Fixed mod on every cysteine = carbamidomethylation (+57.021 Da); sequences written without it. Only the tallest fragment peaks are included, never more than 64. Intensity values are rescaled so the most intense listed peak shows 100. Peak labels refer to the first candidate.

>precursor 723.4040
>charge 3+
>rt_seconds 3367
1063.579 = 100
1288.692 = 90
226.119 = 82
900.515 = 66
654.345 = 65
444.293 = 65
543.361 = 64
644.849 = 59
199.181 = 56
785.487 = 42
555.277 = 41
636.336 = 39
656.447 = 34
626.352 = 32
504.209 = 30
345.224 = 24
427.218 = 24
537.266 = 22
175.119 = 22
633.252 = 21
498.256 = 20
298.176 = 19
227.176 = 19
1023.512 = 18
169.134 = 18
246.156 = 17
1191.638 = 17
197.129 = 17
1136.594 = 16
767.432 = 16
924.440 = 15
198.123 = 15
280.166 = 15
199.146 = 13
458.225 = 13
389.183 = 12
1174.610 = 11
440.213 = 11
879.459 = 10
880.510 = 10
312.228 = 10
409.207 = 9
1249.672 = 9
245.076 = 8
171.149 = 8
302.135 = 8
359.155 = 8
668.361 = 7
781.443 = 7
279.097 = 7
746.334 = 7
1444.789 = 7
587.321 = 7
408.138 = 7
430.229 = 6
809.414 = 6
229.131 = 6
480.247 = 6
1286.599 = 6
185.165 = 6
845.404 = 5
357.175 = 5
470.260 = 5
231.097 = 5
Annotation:
175.119,y1+
246.156,y2+
345.224,y3+
444.293,y4+
543.361,y5+
656.447,y6+
785.487,y7+
900.515,y8+
1063.579,y9+
1191.638,y10+
1288.692,y11+
644.849,y11++
1444.789,y13+
227.176,b2+
781.443,b8+
880.510,b9+
229.131,y2-NH3+
1174.610,y10-NH3+
587.321,y10-H2O++
636.336,y11-NH3++
199.181,a2+
169.134,internal PV-CO
197.129,internal PV
198.123,internal PQ-CO
226.119,internal PQ
231.097,internal TE
245.076,internal DE
279.097,internal YD
280.166,internal PVT-H2O
298.176,internal PVT
302.135,internal TEA
312.228,internal LVV
357.175,internal EAGV
359.155,internal TEAG
389.183,internal PQY
408.138,internal YDE
427.218,internal PVTE
498.256,internal PVTEA
504.209,internal PQYD
555.277,internal PVTEAG
633.252,internal PQYDE
746.334,internal PQYDEL
Possible sequences:
1) IIPVTEAGVPQYDELVVVAR, secure
Modified residues: none; Chemical formula: C99H162N24O30; Theoretical neutral mass: 2167.1889 Da; Matched intensity: 79%; Protein: ABC transporter, substrate-binding protein (FRAAL1556, Q0RQG3); Protein's organism: Frankia alni

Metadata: This one is from Frankia alni ACN14a. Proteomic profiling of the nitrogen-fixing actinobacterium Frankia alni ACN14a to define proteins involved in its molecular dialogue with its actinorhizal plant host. Experimental condition: strain: ACN14a. The proteins had been digested by trypsin. The mass spectrometer used for acquisition was Q Exactive.